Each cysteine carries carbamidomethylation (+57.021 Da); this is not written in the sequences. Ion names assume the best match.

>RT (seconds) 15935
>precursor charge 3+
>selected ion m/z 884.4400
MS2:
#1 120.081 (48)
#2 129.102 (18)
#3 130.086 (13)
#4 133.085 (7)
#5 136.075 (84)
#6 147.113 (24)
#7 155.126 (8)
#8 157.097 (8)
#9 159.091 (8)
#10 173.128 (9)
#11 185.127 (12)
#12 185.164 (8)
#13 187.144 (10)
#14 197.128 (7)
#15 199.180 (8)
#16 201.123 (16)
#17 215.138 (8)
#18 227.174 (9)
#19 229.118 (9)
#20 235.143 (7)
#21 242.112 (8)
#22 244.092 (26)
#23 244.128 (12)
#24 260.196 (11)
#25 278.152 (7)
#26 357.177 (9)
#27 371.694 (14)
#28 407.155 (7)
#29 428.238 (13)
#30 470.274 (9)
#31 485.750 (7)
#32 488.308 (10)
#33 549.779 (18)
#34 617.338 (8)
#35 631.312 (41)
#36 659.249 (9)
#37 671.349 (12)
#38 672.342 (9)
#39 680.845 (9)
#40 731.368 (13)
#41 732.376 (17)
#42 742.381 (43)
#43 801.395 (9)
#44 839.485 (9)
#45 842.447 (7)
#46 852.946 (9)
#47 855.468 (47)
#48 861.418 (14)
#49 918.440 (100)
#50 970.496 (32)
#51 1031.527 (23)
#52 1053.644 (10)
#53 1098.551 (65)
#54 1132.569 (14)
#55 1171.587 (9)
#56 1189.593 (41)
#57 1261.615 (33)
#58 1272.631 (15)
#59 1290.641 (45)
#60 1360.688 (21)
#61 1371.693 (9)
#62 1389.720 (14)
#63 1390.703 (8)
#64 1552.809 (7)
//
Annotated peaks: 147.11 y1 +K, 260.20 y2 +I, 187.14 y3²⁺ +L, 488.31 y4 +D, 732.38 y6 +DE, 861.42 y7 +E, 918.44 y8 +G, 1031.53 y9 +I, 1132.57 y10 +T, 1189.59 y11 +G, 1290.64 y12 +T, 1389.72 y13 +V, 470.27 b4, 671.35 b6 +SN, 742.38 b7 +A, 371.69 b7²⁺, 855.47 b8 +I, 428.24 b8²⁺, 970.50 b9 +D, 485.75 b9²⁺, 1098.55 b10 +Q, 549.78 b10²⁺, 1261.62 b11 +Y, 631.31 b11²⁺, 1360.69 b12 +V, 680.85 b12²⁺, 731.37 b13²⁺ +T, 129.10 y1-H2O, 130.09 y1-NH3, 1171.59 y11-H2O, 1272.63 y12-H2O, 1371.69 y13-H2O, 801.40 b15-H2O²⁺, 173.13 internal-IS-CO, 185.13 internal-AI, 197.13 internal-TI-H2O, 199.18 internal-LI-CO, 201.12 internal-IS, 215.14 internal-TI, 227.17 internal-LI, 229.12 internal-ID, 244.09 internal-DQ, 357.18 internal-IDQ, 407.16 internal-DQY, 136.08 immonium Y
Peptide: RAEISNAIDQYVTGTIGEDEDLIK picked at isotope +1
Certainty: highly likely
Mods: none | Formula: C113H184N30O43 | Monoisotopic mass: 2649.3134 Da | Bond coverage: 18 of 23 | Protein: Bifunctional purine biosynthesis protein ATIC (ATIC, P31939) | Residues: 484-507 | Protein's organism: Homo sapiens

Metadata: The sample was obtained from Homo sapiens. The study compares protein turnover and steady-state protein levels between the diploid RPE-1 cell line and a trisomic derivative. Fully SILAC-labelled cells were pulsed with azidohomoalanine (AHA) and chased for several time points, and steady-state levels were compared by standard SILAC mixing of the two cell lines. The sample: material: cells. Proteolytic enzyme: trypsin. The method of fragmentation was HCD.